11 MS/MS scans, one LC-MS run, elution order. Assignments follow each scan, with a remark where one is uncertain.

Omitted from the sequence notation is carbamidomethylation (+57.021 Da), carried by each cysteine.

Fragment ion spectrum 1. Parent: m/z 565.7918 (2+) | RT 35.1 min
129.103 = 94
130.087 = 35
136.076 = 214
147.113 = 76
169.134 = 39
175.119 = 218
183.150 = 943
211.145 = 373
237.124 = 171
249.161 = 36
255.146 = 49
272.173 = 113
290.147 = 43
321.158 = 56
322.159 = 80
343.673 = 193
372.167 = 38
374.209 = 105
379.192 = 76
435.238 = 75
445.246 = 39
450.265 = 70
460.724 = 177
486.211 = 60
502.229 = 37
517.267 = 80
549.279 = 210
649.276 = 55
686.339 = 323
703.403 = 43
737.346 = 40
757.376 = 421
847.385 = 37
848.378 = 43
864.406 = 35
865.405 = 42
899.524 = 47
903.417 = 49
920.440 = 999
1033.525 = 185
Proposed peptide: PIYAHNYPR (near certain, 99%)
Precursor neutral mass: 1129.569 Da
Peak assignments: 136.076 immonium Y; 175.119 y1; 183.150 a2; 211.145 b2; 255.146 y2-NH3; 272.173 y2; 343.673 y5^2+; 372.167 internal-YAH; 374.209 b3; 379.192 y6^2+; 435.238 y3; 445.246 b4; 460.724 y7^2+; 486.211 internal-YAHN; 517.267 y8^2+; 549.279 y4; 686.339 y5; 757.376 y6; 903.417 y7-NH3; 920.440 y7; 1033.525 y8

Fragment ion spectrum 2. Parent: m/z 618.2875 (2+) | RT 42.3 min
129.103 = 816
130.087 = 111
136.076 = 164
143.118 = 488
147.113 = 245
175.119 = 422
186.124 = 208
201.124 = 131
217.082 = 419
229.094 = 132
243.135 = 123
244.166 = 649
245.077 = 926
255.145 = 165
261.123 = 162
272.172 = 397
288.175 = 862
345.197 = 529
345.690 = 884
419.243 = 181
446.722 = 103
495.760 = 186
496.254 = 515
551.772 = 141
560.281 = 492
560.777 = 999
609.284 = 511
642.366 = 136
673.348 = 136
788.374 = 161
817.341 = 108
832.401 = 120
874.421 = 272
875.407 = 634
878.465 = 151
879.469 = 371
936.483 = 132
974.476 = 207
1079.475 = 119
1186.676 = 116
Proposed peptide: DEVSDN[Deamidated]RFPR (near certain, 99%)
Precursor neutral mass: 1234.560 Da
Peak assignments: 175.119 y1; 217.082 a2; 245.077 b2; 255.145 y2-NH3; 272.172 y2; 345.690 y5^2+; 419.243 y3; 446.722 y7^2+; 496.254 y8^2+; 551.772 y9-H2O^2+; 560.777 y9^2+; 609.284 parent-H2O^2+; 673.348 y5-NH3; 788.374 y6-NH3; 817.341 b7; 874.421 y7-H2O; 875.407 y7-NH3; 974.476 y8-NH3

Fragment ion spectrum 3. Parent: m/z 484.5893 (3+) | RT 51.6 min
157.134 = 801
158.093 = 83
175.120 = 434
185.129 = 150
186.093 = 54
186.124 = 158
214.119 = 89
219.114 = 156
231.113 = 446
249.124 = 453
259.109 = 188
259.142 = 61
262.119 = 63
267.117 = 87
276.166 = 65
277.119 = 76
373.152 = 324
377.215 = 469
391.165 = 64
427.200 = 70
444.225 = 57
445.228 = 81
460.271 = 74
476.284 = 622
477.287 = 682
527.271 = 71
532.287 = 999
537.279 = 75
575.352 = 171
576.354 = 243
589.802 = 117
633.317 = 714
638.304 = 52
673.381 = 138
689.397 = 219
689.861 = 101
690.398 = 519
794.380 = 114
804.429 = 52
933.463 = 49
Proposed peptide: ALSDLRQENTFR as its M+2 isotope (near certain, 99%)
Precursor neutral mass: 1450.746 Da (M+2 peak)
Peak assignments: 157.134 a2; 158.093 y1-NH3; 175.120 y1; 185.129 b2; 532.287 y8^2+; 537.279 y4; 589.802 y9^2+; 633.317 y10^2+; 689.861 y11^2+; 794.380 y6; 933.463 y7-NH3

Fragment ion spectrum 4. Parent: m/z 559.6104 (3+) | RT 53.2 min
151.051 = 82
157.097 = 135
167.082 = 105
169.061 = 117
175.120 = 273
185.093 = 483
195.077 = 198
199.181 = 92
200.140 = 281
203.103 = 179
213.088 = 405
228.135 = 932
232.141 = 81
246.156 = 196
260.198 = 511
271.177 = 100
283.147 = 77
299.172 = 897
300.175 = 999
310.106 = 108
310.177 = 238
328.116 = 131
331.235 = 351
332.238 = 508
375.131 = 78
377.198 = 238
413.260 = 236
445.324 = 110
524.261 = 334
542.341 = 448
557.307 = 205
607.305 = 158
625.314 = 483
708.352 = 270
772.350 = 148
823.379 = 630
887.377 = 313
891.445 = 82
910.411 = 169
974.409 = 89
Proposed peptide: YGIHKENDYFVYK as its M+1 isotope (long shot, 35%)
Precursor neutral mass: 1675.809 Da (M+1 peak)
Peak assignments: 310.177 y2

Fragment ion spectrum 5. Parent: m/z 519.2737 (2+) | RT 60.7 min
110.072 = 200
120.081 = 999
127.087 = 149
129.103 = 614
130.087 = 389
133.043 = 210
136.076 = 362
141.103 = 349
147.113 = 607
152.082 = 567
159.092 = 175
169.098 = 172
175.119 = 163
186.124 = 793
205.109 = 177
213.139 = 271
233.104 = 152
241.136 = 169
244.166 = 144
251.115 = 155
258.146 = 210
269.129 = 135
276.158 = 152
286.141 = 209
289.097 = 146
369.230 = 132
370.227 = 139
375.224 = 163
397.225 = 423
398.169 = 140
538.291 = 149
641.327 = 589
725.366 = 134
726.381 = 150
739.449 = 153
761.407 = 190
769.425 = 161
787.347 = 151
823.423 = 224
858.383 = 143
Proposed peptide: KM[Oxidation]EEKLDK as its M+1 isotope (long shot, 15%) / CGAAAAAGFLK as its M+1 isotope (long shot, 10%)
Precursor neutral mass: 1036.533 Da (M+1 peak)
Peak assignments for the first candidate: 129.103 y1-H2O; 130.087 y1-NH3; 147.113 y1; 375.224 y3; 761.407 y6

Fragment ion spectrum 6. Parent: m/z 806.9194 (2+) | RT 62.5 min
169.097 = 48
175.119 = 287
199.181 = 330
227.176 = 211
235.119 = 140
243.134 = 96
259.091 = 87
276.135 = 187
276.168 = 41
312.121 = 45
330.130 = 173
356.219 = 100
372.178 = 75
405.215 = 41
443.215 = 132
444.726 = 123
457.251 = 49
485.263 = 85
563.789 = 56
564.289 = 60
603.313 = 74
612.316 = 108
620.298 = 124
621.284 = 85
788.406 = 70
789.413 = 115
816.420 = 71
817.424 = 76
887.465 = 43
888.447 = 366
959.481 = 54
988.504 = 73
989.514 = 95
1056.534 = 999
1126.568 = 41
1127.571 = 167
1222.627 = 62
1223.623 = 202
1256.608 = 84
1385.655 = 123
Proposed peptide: IIEEAPAPGLSEETR as its M+1 isotope (near certain, 99%)
Precursor neutral mass: 1611.824 Da (M+1 peak)
Peak assignments: 169.097 internal-AP; 175.119 y1; 199.181 a2; 227.176 b2; 243.134 internal-IE; 259.091 internal-EE; 276.168 y2; 312.121 internal-EEA-H2O; 330.130 internal-EEA; 356.219 b3; 372.178 internal-IEE; 405.215 y3; 443.215 internal-IEEA; 444.726 y8^2+; 485.263 b4; 564.289 y11^2+; 620.298 y12-NH3^2+; 621.284 y5; 888.447 y8; 959.481 y9; 1056.534 y10; 1127.571 y11; 1256.608 y12; 1385.655 y13

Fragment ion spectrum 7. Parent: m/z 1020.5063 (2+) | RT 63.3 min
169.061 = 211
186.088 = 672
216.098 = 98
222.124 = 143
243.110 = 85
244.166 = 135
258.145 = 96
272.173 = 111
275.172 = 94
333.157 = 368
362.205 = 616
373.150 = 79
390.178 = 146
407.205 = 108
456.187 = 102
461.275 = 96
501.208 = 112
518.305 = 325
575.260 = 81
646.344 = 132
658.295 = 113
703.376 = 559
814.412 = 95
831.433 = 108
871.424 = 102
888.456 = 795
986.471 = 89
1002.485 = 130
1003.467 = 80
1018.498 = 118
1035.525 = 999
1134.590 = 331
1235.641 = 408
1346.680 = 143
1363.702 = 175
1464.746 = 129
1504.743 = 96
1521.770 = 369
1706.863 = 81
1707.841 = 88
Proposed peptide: GQFGQGTQTVFGQGQGVSQK as its M+1 isotope (near certain, 99%)
Precursor neutral mass: 2038.998 Da (M+1 peak)
Peak assignments: 169.061 b2-NH3; 186.088 b2; 216.098 internal-SQ; 243.110 internal-GQG; 258.145 y2-NH3; 275.172 y2; 333.157 b3; 362.205 y3; 373.150 b4-NH3; 390.178 b4; 461.275 y4; 501.208 b5-NH3; 575.260 b6; 658.295 b7-H2O; 703.376 y7; 814.412 y8-NH3; 831.433 y8; 871.424 y9-NH3; 888.456 y9; 986.471 b10-H2O; 1018.498 y10-NH3; 1035.525 y10; 1134.590 y11; 1235.641 y12; 1346.680 y13-NH3; 1363.702 y13; 1464.746 y14; 1504.743 y15-NH3; 1521.770 y15; 1706.863 y17

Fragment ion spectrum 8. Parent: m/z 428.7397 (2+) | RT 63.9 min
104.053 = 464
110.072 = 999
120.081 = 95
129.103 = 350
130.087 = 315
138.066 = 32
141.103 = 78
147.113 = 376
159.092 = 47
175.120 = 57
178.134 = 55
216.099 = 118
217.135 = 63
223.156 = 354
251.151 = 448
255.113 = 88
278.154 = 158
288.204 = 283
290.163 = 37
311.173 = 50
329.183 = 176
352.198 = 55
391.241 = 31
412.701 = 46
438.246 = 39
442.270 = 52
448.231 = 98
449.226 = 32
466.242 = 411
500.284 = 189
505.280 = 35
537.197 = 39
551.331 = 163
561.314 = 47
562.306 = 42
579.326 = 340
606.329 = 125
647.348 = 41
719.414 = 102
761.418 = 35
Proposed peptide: HLTNLMK (near certain, 99%)
Precursor neutral mass: 855.465 Da
Peak assignments: 104.053 immonium M; 110.072 immonium H; 129.103 y1-H2O; 130.087 y1-NH3; 147.113 y1; 216.099 internal-TN; 223.156 a2; 251.151 b2; 278.154 y2; 311.173 internal-LTN-H2O; 329.183 internal-LTN; 352.198 b3; 391.241 y3; 438.246 a4; 442.270 internal-LTNL; 448.231 b4-H2O; 466.242 b4; 505.280 y4; 551.331 a5; 561.314 b5-H2O; 579.326 b5; 606.329 y5; 719.414 y6

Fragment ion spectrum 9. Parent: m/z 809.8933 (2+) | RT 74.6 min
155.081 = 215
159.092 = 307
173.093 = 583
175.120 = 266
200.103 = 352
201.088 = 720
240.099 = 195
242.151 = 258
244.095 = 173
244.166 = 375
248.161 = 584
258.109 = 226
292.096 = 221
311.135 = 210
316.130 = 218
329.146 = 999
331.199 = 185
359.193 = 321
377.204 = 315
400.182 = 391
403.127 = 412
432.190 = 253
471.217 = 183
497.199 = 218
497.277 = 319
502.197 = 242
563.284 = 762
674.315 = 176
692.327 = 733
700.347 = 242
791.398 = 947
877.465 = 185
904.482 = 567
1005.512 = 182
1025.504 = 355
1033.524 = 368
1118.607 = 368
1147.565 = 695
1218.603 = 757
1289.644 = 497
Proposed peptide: AEQAANEIVEWETK as its M+1 isotope (near certain, 99%)
Precursor neutral mass: 1617.772 Da (M+1 peak)
Peak assignments: 159.092 immonium W; 173.093 a2; 200.103 internal-QA; 201.088 b2; 240.099 internal-EQ-H2O; 244.095 internal-NE; 248.161 y2; 258.109 internal-EQ; 311.135 b3-H2O; 316.130 internal-EW; 329.146 b3; 359.193 y3-H2O; 377.204 y3; 400.182 b4; 471.217 b5; 563.284 y4; 674.315 y5-H2O; 692.327 y5; 700.347 y12-H2O^2+; 791.398 y6; 904.482 y7; 1033.524 y8; 1147.565 y9; 1218.603 y10; 1289.644 y11

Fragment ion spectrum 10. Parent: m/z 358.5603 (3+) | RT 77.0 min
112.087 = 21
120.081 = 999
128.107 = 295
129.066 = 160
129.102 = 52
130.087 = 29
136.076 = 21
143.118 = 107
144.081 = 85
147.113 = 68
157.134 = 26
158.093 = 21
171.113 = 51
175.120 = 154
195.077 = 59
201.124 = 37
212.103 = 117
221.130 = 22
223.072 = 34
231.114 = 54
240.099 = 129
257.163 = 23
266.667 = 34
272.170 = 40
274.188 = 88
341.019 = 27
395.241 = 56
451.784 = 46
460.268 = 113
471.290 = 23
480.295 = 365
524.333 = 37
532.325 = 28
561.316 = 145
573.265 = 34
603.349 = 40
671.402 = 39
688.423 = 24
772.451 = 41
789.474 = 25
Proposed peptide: IGLTFLRPR as its M+1 isotope (near certain, 99%)
Precursor neutral mass: 1072.659 Da (M+1 peak)
Peak assignments: 112.087 immonium R-NH3; 120.081 immonium F; 143.118 a2; 158.093 y1-NH3; 171.113 b2; 175.120 y1; 272.170 y2; 395.241 y6^2+; 451.784 y7^2+; 471.290 y8-H2O^2+; 480.295 y8^2+; 524.333 y4-NH3; 671.402 y5-NH3; 688.423 y5; 772.451 y6-NH3; 789.474 y6

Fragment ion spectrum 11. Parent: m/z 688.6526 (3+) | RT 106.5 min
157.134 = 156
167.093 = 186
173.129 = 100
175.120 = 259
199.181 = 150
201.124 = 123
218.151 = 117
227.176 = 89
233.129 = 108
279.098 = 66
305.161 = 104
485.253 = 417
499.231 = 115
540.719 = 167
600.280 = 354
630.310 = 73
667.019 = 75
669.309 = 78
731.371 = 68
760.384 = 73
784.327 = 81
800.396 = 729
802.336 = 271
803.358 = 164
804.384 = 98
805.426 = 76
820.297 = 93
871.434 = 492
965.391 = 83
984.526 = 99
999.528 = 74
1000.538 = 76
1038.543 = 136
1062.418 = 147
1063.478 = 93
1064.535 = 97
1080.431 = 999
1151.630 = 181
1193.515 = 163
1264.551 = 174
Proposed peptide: [Acetyl]-AFTHTSDYDLAISDYFR (likely, 75%)
Precursor neutral mass: 2062.936 Da
Peak assignments: 173.129 internal-IS-CO; 175.120 y1; 201.124 internal-IS; 233.129 a2; 279.098 internal-DY; 305.161 y2-NH3; 485.253 y3; 499.231 b4; 540.719 b9^2+; 600.280 b5; 784.327 b7-H2O; 800.396 y6; 802.336 b7; 871.434 y7; 984.526 y8; 1062.418 b9-H2O; 1080.431 b9; 1193.515 b10; 1264.551 b11

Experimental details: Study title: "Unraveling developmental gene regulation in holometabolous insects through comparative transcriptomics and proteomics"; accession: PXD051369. Organism of origin: Bombyx mori. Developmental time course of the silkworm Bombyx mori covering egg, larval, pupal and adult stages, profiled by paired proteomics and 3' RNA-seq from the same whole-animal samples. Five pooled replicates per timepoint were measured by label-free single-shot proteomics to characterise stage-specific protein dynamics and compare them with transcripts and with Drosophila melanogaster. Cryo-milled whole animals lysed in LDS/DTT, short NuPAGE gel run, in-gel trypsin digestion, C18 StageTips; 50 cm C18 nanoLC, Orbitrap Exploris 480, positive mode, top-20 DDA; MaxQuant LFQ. Recorded for this sample: material: whole animal; time: pupa, day 3 post-pupation; stage: pupa. Proteins were proteolysed with trypsin. Spectra were acquired by HCD fragmentation; the instrument was Orbitrap Exploris 480.